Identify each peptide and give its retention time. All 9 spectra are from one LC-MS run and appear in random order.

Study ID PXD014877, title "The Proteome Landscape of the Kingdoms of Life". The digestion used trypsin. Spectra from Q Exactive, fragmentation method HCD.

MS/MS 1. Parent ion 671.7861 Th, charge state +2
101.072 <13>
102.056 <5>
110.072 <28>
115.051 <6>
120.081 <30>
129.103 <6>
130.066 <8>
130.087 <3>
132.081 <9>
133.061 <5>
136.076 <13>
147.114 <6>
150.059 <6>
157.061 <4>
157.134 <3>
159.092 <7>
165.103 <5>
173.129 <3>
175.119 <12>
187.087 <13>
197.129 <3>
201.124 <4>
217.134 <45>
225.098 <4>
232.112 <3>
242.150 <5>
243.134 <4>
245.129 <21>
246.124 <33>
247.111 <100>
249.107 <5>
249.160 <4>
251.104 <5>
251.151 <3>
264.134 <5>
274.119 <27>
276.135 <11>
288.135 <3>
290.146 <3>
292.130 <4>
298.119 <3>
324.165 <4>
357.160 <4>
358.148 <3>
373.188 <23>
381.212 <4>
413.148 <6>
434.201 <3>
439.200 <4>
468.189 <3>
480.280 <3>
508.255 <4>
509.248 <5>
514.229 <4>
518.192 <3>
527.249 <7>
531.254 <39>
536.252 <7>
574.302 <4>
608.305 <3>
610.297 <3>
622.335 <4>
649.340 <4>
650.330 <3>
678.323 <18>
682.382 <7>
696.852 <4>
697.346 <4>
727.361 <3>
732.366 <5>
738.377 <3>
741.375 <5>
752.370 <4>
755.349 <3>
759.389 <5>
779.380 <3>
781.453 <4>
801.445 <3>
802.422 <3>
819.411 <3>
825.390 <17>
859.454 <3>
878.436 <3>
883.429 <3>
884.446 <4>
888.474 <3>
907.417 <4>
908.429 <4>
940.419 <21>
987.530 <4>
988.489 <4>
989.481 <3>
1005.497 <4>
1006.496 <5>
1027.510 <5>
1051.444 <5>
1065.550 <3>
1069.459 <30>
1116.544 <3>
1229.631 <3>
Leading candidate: SWEDFFPGSDR (very strong)
What each peak is:
102.056 E immonium
120.081 F immonium
159.092 W immonium
175.119 y1
246.124 a2
274.119 b2
290.146 y2
434.201 y4
514.229 y5-NH3
518.192 b4
531.254 y5
678.323 y6
825.390 y7
940.419 y8
1051.444 y9-H2O
1069.459 y9
Retention time: 143.8 min

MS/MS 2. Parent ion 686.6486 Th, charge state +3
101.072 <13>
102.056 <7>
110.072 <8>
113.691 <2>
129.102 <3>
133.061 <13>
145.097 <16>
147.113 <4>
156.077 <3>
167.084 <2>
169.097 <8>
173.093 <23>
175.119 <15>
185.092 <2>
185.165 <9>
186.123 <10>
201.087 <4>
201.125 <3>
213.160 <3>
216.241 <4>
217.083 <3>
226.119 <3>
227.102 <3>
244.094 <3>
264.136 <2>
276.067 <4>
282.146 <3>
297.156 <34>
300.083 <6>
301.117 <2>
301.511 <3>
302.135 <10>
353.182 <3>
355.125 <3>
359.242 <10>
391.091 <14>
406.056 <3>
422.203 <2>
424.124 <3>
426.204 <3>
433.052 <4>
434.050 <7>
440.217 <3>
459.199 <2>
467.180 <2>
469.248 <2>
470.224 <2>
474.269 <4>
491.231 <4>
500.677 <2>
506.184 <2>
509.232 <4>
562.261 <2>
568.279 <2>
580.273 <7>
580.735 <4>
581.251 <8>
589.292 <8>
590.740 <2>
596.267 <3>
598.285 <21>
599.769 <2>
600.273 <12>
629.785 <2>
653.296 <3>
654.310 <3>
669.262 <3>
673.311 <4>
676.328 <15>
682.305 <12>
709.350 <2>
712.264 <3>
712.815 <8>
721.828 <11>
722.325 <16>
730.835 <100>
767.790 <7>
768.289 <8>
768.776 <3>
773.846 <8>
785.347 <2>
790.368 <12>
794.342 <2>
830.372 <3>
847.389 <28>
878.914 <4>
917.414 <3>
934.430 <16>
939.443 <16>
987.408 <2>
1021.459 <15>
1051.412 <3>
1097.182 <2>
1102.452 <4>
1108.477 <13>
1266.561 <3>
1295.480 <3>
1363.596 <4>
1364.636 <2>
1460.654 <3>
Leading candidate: TAEPAQPPSASSSGNSDDAIR (very strong)
What each peak is:
101.072 Q immonium
102.056 E immonium
145.097 a2
169.097 int. PA
173.093 b2
175.119 y1
185.092 int. PS
201.087 int. AE
226.119 int. QP
227.102 int. EP
264.136 int. PPS-H2O
282.146 int. PPS
297.156 int. PAQ
302.135 b3
353.182 int. PPSA
359.242 y3
440.217 int. PPSAS
459.199 y9-NH3(2+)
470.224 b5
474.269 y4
580.273 b6-H2O
581.251 b6-NH3
589.292 y5
598.285 b6
673.311 y14-H2O(2+)
676.328 y6
682.305 y14(2+)
721.828 y15-H2O(2+)
722.325 y15-NH3(2+)
730.835 y15(2+)
790.368 y7
830.372 y17(2+)
847.389 y8
878.914 y18(2+)
934.430 y9
1021.459 y10
1108.477 y11
1266.561 y13
1363.596 y14
1460.654 y15
Retention time: 58.1 min

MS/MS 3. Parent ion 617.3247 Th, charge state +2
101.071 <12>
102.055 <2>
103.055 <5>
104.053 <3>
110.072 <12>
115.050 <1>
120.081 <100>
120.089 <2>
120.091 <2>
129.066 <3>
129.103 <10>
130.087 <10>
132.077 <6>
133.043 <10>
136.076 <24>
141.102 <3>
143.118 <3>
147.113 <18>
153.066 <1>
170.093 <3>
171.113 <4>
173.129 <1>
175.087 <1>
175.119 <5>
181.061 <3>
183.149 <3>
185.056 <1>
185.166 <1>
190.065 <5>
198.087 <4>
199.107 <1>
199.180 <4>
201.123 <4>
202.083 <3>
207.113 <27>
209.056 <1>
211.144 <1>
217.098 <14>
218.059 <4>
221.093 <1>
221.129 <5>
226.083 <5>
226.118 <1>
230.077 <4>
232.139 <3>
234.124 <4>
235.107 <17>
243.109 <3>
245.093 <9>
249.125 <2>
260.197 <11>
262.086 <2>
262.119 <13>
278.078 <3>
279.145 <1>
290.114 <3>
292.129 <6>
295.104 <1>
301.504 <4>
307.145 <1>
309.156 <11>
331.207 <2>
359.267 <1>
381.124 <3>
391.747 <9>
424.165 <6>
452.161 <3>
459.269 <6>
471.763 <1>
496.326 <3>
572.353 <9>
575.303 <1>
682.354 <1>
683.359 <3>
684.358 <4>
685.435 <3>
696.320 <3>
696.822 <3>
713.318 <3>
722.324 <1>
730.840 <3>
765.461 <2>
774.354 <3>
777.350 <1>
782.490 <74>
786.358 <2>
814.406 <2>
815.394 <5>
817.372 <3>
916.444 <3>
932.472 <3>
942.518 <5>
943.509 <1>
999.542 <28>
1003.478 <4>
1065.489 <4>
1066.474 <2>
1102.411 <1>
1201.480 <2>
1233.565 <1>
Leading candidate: AYGC(cam)PILQVGR (very strong)
What each peak is:
101.071 Q immonium
133.043 C(cam) immonium
136.076 Y immonium
175.119 y1
207.113 a2
217.098 b2-H2O
232.139 y2
235.107 b2
292.129 b3
331.207 y3
381.124 int. YGC(cam)
391.747 y7(2+)
424.165 a4
452.161 b4
459.269 y4
471.763 y8(2+)
572.353 y5
685.435 y6
765.461 y7-NH3
782.490 y7
942.518 y8
999.542 y9
Retention time: 102.5 min

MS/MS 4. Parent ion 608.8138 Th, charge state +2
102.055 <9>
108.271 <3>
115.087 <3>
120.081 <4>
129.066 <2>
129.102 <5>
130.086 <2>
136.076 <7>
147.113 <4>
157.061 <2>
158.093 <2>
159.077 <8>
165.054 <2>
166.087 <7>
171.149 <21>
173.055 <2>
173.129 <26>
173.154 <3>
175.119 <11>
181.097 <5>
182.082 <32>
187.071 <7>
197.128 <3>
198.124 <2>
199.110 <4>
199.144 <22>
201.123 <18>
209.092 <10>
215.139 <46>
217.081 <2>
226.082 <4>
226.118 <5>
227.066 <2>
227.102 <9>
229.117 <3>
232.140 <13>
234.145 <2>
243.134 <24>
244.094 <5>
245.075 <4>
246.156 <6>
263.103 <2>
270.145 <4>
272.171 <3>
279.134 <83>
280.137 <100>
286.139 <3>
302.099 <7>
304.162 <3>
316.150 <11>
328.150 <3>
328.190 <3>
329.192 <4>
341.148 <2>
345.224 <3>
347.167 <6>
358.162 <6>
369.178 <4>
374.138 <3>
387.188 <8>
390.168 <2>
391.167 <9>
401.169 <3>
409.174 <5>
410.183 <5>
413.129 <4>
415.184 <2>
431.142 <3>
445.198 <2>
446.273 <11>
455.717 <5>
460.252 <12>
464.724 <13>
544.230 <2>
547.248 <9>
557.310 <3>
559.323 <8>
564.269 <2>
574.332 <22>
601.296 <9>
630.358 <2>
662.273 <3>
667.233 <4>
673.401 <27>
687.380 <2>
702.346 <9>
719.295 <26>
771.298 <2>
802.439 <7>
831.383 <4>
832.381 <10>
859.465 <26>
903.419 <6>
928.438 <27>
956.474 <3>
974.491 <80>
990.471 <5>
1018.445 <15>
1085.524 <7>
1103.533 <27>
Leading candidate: IEDGEVQTVAR (very strong)
What each peak is:
102.055 E immonium
158.093 y1-NH3
175.119 y1
215.139 a2
243.134 b2
246.156 y2
286.139 int. GEV
302.099 int. EDG
345.224 y3
358.162 b3
387.188 a4
401.169 int. DGEV
415.184 b4
431.142 int. EDGE
446.273 y4
544.230 b5
557.310 y5-NH3
574.332 y5
673.401 y6
802.439 y7
859.465 y8
956.474 y9-H2O
974.491 y9
1085.524 y10-H2O
1103.533 y10
Retention time: 55.0 min

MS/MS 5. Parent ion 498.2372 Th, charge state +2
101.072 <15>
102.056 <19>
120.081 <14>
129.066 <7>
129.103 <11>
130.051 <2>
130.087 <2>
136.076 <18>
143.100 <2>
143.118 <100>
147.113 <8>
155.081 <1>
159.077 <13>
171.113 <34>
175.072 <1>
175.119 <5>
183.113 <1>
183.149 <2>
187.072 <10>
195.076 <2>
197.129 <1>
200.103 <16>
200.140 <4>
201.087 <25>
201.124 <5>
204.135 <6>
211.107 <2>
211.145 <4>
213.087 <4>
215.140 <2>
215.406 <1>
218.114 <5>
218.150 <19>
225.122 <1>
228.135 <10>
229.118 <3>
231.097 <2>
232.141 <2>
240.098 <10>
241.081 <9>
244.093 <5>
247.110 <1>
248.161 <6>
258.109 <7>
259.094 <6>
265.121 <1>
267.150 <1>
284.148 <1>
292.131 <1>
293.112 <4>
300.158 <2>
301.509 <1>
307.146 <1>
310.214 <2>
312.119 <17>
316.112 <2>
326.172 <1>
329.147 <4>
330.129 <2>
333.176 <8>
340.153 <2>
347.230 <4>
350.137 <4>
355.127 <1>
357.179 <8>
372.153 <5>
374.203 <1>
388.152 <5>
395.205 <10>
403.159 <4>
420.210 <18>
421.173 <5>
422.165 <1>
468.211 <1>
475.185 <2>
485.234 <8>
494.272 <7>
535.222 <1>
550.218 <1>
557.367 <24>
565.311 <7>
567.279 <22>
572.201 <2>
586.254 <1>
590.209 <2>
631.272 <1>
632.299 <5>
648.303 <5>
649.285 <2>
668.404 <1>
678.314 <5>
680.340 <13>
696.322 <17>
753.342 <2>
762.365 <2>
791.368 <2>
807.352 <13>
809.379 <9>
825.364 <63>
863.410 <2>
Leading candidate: AVEEFSDAK (very strong)
What each peak is:
102.056 E immonium
120.081 F immonium
129.103 y1-H2O
130.087 y1-NH3
143.118 a2
147.113 y1
159.077 int. DA-CO
171.113 b2
187.072 int. DA
200.140 y2-H2O
201.124 y2-NH3
211.107 int. VE-H2O
218.150 y2
229.118 int. VE
231.097 int. EE-CO
241.081 int. EE-H2O
259.094 int. EE
300.158 b3
333.176 y3
340.153 y6-NH3(2+)
350.137 int. FSD
420.210 y4
421.173 int. FSDA
567.279 y5
678.314 y6-H2O
696.322 y6
807.352 y7-H2O
825.364 y7
Retention time: 45.2 min

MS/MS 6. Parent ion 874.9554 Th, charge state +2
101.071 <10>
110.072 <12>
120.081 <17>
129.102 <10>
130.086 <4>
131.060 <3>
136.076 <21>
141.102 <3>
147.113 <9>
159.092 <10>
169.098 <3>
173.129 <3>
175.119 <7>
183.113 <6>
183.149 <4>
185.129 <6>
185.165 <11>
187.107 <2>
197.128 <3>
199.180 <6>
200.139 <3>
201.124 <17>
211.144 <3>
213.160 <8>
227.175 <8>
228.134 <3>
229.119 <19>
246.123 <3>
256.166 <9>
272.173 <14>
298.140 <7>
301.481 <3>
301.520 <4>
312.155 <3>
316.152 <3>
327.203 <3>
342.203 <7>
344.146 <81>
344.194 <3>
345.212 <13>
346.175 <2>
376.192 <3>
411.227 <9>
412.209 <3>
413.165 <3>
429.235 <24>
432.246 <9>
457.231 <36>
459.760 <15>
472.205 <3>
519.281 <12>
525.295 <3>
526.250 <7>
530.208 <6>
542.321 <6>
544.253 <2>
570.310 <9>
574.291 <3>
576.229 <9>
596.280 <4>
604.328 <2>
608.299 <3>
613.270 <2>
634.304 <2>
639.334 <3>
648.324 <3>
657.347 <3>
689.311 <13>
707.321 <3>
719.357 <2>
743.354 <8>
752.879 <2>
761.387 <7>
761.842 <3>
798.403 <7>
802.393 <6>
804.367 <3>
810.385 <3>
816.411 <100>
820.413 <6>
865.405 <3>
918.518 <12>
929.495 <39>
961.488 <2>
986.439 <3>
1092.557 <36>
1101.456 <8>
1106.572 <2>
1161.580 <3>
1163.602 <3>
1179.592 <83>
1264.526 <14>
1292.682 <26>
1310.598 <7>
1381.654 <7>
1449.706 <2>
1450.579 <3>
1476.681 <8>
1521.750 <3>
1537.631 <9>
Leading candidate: LDDLLSYLPAESSPTK (very strong)
What each peak is:
129.102 y1-H2O
130.086 y1-NH3
136.076 Y immonium
141.102 int. PA-CO
147.113 y1
169.098 int. PA
183.149 int. LP-CO
199.180 int. LL-CO
201.124 a2
211.144 int. LP
227.175 int. LL
229.119 b2
298.140 int. PAE
316.152 a3
327.203 y3-H2O
342.203 int. DLL
344.146 b3
345.212 y3
411.227 int. LPAE
429.235 a4
432.246 y4
457.231 b4
472.205 int. PAESS
519.281 y5
542.321 a5
570.310 b5
639.334 b6-H2O
648.324 y6
657.347 b6
719.357 y7
798.403 y8-H2O
802.393 b7-H2O
816.411 y8
820.413 b7
929.495 y9
1092.557 y10
1161.580 y11-H2O
1179.592 y11
1292.682 y12
Retention time: 161.5 min

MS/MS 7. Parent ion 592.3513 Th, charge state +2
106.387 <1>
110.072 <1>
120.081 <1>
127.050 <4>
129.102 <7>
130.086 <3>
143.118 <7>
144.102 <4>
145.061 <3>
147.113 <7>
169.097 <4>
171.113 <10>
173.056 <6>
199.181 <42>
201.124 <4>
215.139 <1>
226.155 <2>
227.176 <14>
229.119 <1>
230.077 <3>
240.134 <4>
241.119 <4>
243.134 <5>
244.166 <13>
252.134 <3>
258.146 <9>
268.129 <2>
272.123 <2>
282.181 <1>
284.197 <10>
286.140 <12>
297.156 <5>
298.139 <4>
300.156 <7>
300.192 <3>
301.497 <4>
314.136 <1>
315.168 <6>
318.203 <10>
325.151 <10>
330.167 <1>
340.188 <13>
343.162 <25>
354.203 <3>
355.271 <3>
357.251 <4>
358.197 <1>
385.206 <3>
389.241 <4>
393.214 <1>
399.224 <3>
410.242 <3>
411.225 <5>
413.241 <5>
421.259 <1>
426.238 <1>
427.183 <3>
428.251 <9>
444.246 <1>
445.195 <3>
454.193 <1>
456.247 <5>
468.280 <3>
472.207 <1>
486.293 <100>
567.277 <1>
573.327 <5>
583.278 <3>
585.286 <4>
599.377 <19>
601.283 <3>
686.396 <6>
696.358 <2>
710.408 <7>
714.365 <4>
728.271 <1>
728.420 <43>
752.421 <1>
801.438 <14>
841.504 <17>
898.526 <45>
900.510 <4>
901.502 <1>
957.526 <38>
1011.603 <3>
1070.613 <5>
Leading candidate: LLGVDLSELPK (very strong)
What each peak is:
129.102 y1-H2O
130.086 y1-NH3
143.118 int. LG-CO
147.113 y1
171.113 int. LG
199.181 a2
201.124 int. LS
215.139 int. EL-CO
226.155 y2-H2O
227.176 b2
229.119 int. DL
243.134 int. EL
244.166 y2
272.123 int. GVD
284.197 b3
330.167 int. LSE
340.188 int. ELP
357.251 y3
385.206 int. LGVD
445.195 int. DLSE
468.280 y4-H2O
486.293 y4
573.327 y5
801.438 y7
900.510 y8
957.526 y9
1070.613 y10
Retention time: 157.2 min

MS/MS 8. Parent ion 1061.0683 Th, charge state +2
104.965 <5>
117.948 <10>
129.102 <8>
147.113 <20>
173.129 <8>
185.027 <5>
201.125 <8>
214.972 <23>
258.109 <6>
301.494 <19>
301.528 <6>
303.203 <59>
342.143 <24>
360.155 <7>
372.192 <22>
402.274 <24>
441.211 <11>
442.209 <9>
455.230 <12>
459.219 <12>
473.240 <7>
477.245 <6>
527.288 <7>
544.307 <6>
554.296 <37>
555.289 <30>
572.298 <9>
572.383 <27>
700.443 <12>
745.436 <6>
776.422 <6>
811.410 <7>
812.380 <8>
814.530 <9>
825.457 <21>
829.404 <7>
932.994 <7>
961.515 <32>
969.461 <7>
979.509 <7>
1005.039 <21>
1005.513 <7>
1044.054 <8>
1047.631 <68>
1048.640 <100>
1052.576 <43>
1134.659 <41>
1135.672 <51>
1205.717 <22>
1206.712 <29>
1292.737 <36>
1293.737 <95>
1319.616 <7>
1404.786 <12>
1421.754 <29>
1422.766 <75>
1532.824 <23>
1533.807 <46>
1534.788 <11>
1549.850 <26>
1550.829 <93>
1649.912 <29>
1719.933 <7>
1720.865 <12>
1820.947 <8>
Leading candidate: LSGNTVQESASPHLQGLVGVK (very strong)
What each peak is:
129.102 y1-H2O
147.113 y1
173.129 a2
201.125 b2
303.203 y3
360.155 int. SGNT
372.192 b4
402.274 y4
455.230 b5-H2O
473.240 b5
554.296 b6-H2O
572.298 b6
572.383 y6
700.443 y7
811.410 b8-H2O
812.380 b8-NH3
829.404 b8
969.461 b10-H2O
979.509 b20-NH3(2+)
1047.631 y10
1052.576 parent-NH3(2+)
1134.659 y11
1135.672 y11 13C
1205.717 y12
1206.712 y12 13C
1292.737 y13
1421.754 y14
1532.824 y15-NH3
1549.850 y15
Retention time: 110.2 min

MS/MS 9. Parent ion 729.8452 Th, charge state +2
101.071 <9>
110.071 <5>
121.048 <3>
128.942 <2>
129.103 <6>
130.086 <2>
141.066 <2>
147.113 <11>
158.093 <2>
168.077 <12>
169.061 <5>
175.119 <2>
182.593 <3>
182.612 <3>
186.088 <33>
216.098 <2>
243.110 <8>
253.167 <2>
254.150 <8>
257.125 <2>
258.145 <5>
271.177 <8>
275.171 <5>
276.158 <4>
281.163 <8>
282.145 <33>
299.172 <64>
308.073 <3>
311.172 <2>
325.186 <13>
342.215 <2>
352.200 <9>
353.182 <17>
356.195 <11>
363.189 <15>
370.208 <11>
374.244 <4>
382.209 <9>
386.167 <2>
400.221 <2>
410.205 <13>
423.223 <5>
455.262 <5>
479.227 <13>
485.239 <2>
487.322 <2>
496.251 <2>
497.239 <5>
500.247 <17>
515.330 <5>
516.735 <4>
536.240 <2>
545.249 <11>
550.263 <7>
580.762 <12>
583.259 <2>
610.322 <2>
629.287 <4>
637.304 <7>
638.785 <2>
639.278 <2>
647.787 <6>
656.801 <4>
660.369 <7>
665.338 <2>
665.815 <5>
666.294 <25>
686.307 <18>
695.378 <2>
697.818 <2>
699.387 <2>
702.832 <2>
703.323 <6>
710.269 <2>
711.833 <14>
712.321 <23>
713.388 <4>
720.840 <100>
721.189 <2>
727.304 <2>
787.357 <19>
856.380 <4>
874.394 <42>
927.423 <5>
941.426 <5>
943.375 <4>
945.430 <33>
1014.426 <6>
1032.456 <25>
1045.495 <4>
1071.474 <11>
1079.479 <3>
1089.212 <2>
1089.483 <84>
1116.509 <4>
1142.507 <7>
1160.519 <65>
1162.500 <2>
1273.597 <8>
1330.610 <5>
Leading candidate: QGLAGSASTGEHSEK (very strong)
What each peak is:
101.071 a1
110.071 H immonium
129.103 y1-H2O
130.086 y1-NH3
147.113 y1
158.093 a2
168.077 b2-H2O
169.061 b2-NH3
186.088 b2
216.098 int. AGS
258.145 y2-H2O
271.177 a3
276.158 y2
281.163 b3-H2O
282.145 b3-NH3
299.172 b3
342.215 a4
352.200 b4-H2O
353.182 b4-NH3
363.189 y3
370.208 b4
410.205 b5-NH3
496.251 b6-H2O
497.239 b6-NH3
500.247 y4
516.735 y10(2+)
536.240 y11-H2O(2+)
545.249 y11(2+)
580.762 y12(2+)
583.259 b13-H2O(2+)
629.287 y5
637.304 y13(2+)
647.787 b14-H2O(2+)
656.801 b14(2+)
665.815 y14(2+)
686.307 y6
720.840 parent-H2O(2+)
787.357 y7
856.380 y8-H2O
874.394 y8
927.423 y9-H2O
941.426 b11-H2O
945.430 y9
1032.456 y10
1071.474 y11-H2O
1079.479 b12-NH3
1089.483 y11
1142.507 y12-H2O
1160.519 y12
1273.597 y13
1330.610 y14
Retention time: 25.0 min